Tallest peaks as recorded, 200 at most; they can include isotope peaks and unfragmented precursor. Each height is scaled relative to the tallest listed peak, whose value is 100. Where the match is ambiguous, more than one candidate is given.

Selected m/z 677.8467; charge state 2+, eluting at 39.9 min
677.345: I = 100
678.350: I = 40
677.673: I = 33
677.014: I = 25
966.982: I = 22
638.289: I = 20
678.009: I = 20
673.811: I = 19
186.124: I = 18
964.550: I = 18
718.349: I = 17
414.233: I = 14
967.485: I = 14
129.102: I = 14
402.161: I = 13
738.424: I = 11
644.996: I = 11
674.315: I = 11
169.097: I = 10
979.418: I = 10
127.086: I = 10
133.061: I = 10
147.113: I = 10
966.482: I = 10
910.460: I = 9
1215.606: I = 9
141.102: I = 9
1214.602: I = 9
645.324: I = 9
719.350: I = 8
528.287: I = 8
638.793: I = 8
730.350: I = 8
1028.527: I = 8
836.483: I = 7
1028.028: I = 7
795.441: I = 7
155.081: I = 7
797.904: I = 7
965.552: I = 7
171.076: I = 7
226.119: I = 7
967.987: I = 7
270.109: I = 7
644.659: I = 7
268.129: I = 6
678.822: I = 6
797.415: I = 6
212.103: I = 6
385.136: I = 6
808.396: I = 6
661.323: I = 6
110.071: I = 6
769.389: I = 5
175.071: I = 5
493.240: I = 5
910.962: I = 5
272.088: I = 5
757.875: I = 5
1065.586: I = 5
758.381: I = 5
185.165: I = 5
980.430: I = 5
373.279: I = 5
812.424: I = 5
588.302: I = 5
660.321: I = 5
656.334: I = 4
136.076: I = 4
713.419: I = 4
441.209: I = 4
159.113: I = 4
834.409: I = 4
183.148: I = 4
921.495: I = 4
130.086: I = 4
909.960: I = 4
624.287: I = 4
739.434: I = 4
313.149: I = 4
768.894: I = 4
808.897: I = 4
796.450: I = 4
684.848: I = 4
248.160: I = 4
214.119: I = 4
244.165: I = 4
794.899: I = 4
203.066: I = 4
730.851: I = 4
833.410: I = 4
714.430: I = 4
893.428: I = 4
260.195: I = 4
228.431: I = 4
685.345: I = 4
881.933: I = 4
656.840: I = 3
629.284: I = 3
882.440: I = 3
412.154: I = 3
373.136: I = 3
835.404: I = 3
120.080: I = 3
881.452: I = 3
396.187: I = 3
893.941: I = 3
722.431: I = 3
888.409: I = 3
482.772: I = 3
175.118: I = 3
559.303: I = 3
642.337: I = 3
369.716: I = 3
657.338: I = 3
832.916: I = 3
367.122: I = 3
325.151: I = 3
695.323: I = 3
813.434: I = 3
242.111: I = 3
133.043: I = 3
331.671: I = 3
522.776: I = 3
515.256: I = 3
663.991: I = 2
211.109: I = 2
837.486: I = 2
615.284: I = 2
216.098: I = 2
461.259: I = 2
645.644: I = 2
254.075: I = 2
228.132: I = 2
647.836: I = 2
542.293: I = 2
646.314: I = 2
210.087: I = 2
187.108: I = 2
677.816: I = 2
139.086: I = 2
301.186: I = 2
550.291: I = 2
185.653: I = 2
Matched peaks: 147.113 = y1+ +K; 260.195 = y2+ +I; 373.279 = y3+ +I; 722.431 = y6+ +SYV; 836.483 = y7+ +N; 964.550 = y9+ +GA; 482.772 = y9++; 1065.586 = y10+ +T; 203.066 = b2+ +DS; 129.102 = y1-H2O+; 130.086 = y1-NH3+; 272.088 = b3-H2O+; 373.136 = b4-H2O+; 175.071 = a2+; 136.076 = imm(Y); 837.486 = y7+ iso1; 965.552 = y9+ iso1
Candidate: DSSTGANSYVIIK, high, 90%
Mods: none
Molecular formula: C58H95N15O22
Calculated mass: 1353.6776 Da
Bond coverage: 8 of 12
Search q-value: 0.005
Source protein: Calpain-5 (Capn5, Q8R4C0)
Position in protein: 531-543
Taxon: Rattus norvegicus
Precursor neutral mass: 1353.679 Da

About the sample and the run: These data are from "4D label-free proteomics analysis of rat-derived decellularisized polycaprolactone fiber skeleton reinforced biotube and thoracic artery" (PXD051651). The sample comes from Rattus norvegicus. Decellularized scaffolds trypsin-digested; peptides separated on EASY-nLC 1000 nano-UHPLC, NSI ionization, analysed label-free (4D) on Orbitrap Exploris 480. Sample details: material: decellularized polycaprolactone fiber reinforced biotube. The proteins had been digested by trypsin. Fragmentation was done with HCD.